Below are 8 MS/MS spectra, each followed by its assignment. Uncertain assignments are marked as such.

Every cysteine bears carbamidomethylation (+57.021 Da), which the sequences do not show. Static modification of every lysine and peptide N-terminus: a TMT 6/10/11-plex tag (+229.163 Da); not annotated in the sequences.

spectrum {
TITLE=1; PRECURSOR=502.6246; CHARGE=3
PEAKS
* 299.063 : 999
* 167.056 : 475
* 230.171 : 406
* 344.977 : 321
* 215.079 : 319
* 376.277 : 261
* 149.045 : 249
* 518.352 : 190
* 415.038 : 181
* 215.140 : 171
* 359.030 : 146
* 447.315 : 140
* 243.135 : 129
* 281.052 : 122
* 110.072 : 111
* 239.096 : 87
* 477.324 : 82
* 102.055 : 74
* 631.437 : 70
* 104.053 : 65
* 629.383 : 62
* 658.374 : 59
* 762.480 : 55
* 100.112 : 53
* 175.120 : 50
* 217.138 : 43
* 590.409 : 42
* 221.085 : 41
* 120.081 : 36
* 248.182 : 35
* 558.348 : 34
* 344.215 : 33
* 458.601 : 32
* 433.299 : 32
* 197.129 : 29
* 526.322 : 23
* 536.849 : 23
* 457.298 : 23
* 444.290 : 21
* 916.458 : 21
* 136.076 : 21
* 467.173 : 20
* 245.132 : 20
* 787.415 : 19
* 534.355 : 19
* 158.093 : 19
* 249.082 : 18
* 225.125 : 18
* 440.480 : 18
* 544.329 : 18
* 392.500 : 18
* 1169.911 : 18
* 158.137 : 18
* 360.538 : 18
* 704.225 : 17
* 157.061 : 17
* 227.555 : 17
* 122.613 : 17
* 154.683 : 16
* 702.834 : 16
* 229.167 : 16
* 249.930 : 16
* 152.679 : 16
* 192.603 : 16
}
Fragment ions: cleaved tag 230.171; y1 376.277; y2 477.324; E immonium 102.055; b4 658.374; y3 590.409; b1 344.215; b3-H2O 526.322; b2 457.298; b6 916.458; b5 787.415; b3 544.329
First choice: NLSNEELTK, 0.90
Elemental formula: C59[13C]8H114N14[15N]2O22
Precursor mass error: +1.1 ppm
Matched intensity: 18%
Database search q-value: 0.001
Organism: Homo sapiens
Neutral mass: 1504.852 Da
Residues the ladder does not order: none

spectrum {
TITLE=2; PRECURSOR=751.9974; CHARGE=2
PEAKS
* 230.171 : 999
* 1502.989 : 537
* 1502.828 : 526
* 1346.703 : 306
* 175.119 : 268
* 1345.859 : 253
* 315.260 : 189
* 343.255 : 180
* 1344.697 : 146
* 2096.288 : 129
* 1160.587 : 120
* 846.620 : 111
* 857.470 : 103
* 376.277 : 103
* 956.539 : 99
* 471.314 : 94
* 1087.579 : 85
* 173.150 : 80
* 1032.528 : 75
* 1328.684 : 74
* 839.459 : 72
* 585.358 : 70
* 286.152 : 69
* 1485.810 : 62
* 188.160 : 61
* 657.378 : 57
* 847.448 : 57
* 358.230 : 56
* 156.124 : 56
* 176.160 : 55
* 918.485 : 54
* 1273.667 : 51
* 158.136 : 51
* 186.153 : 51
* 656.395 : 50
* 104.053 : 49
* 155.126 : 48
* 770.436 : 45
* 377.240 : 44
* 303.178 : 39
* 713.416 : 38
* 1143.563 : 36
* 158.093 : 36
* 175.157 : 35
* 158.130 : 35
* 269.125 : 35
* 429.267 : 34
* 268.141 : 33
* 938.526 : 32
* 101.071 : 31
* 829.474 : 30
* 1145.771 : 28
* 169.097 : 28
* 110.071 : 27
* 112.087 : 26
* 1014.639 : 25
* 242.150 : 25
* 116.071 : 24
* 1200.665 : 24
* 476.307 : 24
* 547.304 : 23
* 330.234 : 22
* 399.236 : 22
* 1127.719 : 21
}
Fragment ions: cleaved tag 230.171; prec 1502.989; y3 846.620; y1 376.277; b4 657.378; b1 358.230; b2 429.267; Q immonium 101.071; y6 1145.771; b5 1014.639; a1 330.234; b6 1127.719
First choice: QALDKLK, 0.75; or LNAEKLK, 0.10
The evidence is split between these peptides.
Neutral mass: 1501.980 Da

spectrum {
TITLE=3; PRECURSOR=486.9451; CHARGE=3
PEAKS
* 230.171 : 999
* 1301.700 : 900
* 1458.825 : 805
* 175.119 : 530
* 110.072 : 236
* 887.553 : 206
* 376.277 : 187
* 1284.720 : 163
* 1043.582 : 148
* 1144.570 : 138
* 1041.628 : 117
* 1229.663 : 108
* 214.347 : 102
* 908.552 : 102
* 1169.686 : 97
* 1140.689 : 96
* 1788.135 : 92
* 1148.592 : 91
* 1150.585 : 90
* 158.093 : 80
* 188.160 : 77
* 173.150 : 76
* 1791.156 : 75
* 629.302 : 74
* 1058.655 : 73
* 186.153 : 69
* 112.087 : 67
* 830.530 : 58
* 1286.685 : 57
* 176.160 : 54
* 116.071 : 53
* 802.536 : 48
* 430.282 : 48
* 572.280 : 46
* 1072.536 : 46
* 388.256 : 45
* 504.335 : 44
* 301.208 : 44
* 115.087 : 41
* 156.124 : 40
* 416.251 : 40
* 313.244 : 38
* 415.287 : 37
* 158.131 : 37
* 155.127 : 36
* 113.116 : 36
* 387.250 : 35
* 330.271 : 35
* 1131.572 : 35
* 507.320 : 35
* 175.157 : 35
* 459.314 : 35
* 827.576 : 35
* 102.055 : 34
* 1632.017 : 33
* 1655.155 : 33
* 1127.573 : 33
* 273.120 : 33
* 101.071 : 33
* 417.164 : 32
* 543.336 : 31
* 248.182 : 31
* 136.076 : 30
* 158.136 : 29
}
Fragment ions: cleaved tag 230.171; prec 1458.825; y1 175.119; b4 887.553; b8 1284.720; y8 1043.582; b6 1041.628; b7 1169.686; y1-NH3 158.093; y6 629.302; R-NH3 immonium 112.087; b3 830.530; a3 802.536; y5 572.280; a1 388.256; b1 416.251; y2-NH3 273.120; Q immonium 101.071
First choice: WGKGPGQDR, 0.99
Elemental formula: C59[13C]8H105N17[15N]2O17
Precursor mass error: -0.7 ppm
Matched intensity: 50%
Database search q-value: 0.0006
Organism: Homo sapiens
Neutral mass: 1457.813 Da
Residues the ladder does not order: G2-K3, P5-G6

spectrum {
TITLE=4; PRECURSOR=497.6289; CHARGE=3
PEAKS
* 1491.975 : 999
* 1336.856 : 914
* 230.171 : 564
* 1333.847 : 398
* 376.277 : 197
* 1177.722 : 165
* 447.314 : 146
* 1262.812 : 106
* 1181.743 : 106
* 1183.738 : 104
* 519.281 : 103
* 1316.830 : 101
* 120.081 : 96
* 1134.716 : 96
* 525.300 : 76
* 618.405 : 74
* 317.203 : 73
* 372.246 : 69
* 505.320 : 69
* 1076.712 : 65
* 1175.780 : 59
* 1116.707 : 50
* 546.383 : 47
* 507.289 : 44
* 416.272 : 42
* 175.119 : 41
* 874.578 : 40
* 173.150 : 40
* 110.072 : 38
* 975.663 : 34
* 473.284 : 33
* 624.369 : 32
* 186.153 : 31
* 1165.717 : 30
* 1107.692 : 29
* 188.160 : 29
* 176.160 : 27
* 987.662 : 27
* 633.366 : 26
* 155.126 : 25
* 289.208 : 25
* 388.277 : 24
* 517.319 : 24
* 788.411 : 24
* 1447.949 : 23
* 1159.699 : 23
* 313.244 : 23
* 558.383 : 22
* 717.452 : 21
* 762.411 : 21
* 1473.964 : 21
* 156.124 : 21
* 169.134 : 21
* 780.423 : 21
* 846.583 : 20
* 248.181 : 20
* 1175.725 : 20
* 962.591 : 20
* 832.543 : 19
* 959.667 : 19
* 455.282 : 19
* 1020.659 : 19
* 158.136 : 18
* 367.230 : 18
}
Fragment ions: cleaved tag 230.171; y1 376.277; y2 447.314; F immonium 120.081; b3 525.300; y3 546.383; b3-H2O 507.289; H immonium 110.072; b4 624.369; b6-H2O 780.423; b1 367.230
First choice: HGTVSSFVAK, 0.90
Elemental formula: C62[13C]8H113N15[15N]2O18
Precursor mass error: -0.7 ppm
Matched intensity: 22%
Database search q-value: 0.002
Organism: Homo sapiens
Neutral mass: 1489.865 Da
Residues the ladder does not order: G2-T3, S5-F7

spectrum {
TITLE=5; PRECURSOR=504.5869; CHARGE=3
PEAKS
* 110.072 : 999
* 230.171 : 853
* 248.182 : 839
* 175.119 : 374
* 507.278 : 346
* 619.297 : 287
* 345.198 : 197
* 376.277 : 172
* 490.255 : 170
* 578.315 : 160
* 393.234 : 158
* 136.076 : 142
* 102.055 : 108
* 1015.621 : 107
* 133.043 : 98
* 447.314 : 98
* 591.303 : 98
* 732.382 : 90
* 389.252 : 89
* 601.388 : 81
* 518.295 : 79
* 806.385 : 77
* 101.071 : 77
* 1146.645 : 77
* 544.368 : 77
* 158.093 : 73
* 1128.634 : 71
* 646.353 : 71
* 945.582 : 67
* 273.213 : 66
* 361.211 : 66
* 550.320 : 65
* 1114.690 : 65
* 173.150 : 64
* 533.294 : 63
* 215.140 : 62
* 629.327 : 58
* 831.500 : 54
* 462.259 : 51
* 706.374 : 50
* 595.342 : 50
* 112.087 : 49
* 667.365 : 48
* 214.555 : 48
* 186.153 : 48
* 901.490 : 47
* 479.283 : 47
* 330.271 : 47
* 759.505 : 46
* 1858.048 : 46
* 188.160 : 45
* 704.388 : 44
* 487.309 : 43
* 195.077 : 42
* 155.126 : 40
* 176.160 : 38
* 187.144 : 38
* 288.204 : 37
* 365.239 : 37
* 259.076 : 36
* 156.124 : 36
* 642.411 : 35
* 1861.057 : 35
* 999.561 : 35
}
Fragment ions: cleaved tag 230.171; y1 175.119; b2 507.278; b2-NH3 490.255; b3 578.315; b1 393.234; Y immonium 136.076; E immonium 102.055; C(cam) immonium 133.043; y3 389.252; y4 518.295; y6 806.385; Q immonium 101.071; y1-NH3 158.093; y5 646.353; a3 550.320; y5-NH3 629.327; b4 706.374; R-NH3 immonium 112.087; a2 479.283; y2 288.204; a1 365.239
First choice: YNAQCQETIR, 0.99
Elemental formula: C60[13C]4H103N18[15N]O21S
Precursor mass error: -0.8 ppm
Matched intensity: 41%
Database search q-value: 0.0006
Organism: Homo sapiens
Neutral mass: 1510.739 Da
Residues the ladder does not order: none

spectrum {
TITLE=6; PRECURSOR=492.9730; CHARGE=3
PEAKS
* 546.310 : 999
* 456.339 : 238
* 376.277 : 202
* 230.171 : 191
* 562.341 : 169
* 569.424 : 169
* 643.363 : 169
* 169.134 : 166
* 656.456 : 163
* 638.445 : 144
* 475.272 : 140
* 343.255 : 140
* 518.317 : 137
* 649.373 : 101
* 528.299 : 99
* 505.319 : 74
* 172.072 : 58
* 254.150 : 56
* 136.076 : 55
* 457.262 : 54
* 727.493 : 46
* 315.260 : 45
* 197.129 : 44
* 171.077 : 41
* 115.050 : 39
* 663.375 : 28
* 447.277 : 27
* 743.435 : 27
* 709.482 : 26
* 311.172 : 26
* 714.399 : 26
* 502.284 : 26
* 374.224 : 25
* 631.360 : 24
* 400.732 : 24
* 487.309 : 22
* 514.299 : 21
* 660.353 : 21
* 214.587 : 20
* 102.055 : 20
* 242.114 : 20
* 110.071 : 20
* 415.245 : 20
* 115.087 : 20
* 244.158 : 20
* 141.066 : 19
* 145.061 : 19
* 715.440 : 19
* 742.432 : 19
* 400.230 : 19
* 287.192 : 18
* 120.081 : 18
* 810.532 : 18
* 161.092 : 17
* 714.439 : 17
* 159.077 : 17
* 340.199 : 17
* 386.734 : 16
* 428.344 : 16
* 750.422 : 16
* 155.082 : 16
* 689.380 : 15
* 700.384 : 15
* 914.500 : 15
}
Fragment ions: b2 456.339; y1 376.277; cleaved tag 230.171; y3 562.341; b3 569.424; b4 656.456; b4-H2O 638.445; b1 343.255; y4 649.373; y2 505.319; b5 727.493; a1 315.260; b5-H2O 709.482; y8-H2O^2 502.284; y4-H2O 631.360; y2-H2O 487.309; E immonium 102.055; y2-H2O^2 244.158; b6-H2O 810.532; a2 428.344; y5 750.422
First choice: LLLSATSGEK, 0.99
Elemental formula: C60[13C]8H119N13[15N]2O20
Precursor mass error: +0.5 ppm
Matched intensity: 41%
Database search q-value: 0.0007
Organism: Homo sapiens
Neutral mass: 1475.897 Da
Residues the ladder does not order: none

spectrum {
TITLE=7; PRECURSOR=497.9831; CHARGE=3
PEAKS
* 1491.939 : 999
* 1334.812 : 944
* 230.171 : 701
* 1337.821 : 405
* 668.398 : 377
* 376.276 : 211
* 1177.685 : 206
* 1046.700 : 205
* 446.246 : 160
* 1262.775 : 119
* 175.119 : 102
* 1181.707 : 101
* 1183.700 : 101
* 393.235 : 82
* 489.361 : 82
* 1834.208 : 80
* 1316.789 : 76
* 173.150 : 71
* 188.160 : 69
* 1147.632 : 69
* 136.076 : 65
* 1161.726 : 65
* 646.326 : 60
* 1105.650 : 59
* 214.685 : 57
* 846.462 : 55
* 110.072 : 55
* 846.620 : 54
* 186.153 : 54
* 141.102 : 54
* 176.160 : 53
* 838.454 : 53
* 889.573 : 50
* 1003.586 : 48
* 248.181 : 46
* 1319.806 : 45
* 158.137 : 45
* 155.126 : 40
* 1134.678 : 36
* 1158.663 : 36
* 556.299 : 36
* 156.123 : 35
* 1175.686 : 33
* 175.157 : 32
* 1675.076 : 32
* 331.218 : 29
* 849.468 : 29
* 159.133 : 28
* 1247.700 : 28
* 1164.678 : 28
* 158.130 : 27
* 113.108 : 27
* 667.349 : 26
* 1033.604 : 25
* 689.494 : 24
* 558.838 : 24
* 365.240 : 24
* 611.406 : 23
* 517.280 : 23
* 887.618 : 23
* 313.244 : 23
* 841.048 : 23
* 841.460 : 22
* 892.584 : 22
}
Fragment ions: prec 1491.939; cleaved tag 230.171; y1 376.276; y5 1046.700; b2 446.246; y2 489.361; y6 1161.726; b4 646.326; y3 846.620; b5 1003.586; b1 331.218; b6^2 558.838; b3 517.280
First choice: TDAEKLK, 0.90
Elemental formula: C58[13C]12H121N12[15N]3O19
Precursor mass error: -0.1 ppm
Matched intensity: 39%
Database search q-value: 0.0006
Organism: Homo sapiens
Neutral mass: 1490.927 Da
Residues the ladder does not order: none

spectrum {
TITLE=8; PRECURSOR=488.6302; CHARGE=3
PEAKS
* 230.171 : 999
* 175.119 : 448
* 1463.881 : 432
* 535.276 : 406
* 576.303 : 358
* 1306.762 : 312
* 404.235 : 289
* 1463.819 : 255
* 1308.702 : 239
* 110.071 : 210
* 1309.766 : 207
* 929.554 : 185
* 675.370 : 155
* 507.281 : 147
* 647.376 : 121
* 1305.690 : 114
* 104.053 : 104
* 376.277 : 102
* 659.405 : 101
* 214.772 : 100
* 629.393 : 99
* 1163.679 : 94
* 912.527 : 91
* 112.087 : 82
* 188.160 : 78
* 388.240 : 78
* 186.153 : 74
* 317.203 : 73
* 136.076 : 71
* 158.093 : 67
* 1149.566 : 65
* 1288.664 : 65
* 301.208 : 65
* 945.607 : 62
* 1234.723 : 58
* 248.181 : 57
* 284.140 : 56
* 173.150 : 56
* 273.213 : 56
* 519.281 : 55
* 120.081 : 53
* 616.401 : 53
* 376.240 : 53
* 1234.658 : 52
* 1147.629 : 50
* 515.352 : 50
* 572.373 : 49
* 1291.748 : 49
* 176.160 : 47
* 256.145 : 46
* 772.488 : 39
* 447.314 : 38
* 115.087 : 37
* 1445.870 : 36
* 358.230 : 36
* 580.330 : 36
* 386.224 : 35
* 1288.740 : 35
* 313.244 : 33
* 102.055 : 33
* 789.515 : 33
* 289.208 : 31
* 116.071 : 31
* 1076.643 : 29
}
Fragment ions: cleaved tag 230.171; y1 175.119; prec 1463.881; b4 576.303; b5 675.370; a5 647.376; M immonium 104.053; y4-NH3 659.405; y9 1163.679; R-NH3 immonium 112.087; b2 388.240; y1-NH3 158.093; b1 301.208; y7 945.607; a1 273.213; b3 519.281; y2-NH3 515.352; y3-NH3 572.373; y5-NH3 772.488; y5 789.515; y8 1076.643
First choice: ASMGVLSGKR, 0.99
Elemental formula: C57[13C]8H116N16[15N]2O17S
Precursor mass error: -0.5 ppm
Matched intensity: 45%
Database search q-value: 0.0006
Organism: Homo sapiens
Neutral mass: 1462.869 Da
Residues the ladder does not order: L6-K9

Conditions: This one is from Homo sapiens. For digestion, trypsin was used. The spectra were recorded on Q Exactive HF-X. These are deconvoluted peaks, so an ion of higher charge, the precursor included, can appear at its 1+ m/z.